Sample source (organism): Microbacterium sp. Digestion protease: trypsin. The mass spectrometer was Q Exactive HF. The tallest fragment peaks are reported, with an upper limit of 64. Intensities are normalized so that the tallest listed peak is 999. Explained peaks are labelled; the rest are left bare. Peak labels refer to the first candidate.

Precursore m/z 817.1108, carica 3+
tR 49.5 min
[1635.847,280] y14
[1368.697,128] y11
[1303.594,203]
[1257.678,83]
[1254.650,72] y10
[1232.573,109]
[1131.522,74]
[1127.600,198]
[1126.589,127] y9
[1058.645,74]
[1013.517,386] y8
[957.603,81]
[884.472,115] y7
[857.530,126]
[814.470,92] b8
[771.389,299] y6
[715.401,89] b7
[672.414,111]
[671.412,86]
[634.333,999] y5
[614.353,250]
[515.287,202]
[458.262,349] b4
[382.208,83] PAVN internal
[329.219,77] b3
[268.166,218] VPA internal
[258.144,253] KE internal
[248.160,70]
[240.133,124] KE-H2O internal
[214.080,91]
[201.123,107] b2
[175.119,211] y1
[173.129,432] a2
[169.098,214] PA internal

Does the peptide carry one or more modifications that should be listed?
Negative.

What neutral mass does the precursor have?
Neutral mass: 2448.311 Da; formula: (m/z − 1.00728) × 3.

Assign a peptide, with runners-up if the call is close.
TVKETGVVPAVNQIELHPAYQR
Est. probability: 0.99